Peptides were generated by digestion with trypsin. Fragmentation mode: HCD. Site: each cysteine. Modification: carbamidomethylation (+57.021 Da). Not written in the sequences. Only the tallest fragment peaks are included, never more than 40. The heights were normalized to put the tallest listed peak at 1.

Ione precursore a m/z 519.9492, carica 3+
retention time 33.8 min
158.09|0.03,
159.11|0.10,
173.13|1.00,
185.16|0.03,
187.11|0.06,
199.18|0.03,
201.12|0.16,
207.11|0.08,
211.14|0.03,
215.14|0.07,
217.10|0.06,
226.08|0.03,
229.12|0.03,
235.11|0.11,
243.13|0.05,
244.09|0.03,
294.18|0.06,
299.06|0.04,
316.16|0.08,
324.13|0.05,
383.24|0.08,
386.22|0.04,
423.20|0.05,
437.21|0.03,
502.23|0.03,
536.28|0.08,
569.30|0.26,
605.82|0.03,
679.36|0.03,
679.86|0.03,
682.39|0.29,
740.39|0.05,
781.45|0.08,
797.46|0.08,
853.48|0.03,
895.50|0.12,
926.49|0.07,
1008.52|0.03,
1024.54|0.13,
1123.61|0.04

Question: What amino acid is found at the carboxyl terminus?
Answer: Lysine (K).

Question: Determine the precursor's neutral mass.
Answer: 1556.826 Da, calculated as (m/z − 1.00728) × 3.

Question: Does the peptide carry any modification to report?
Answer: No, there is none to report.

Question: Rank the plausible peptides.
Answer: SIFSVENVIGEHVK
Confidence: confident, 99%
Lower-ranked matches: n/a

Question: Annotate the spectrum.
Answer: 173.13 [a2+], 682.39 [y6+], 569.30 [y5+], 201.12 [b2+], 1024.54 [y9+], 895.50 [y8+], 235.11 [int. FS], 159.11 [int. SV-CO], 781.45 [y7+], 207.11 [int. FS-CO], 383.24 [y3+], 217.10 [int. FS-H2O], 187.11 [int. SV], 324.13 [int. GEH], 423.20 [int. GEHV], 1123.61 [y10+], 229.12 [int. VE], 679.36 [y12++], 244.09 [int. EN], 437.21 [int. IGEH]

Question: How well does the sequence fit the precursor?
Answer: The calculated m/z equals 519.9472; accordingly, the error equals +3.8 ppm.

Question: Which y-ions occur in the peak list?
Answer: y3, y5, y6, y7, y8, y9, y10 and y12.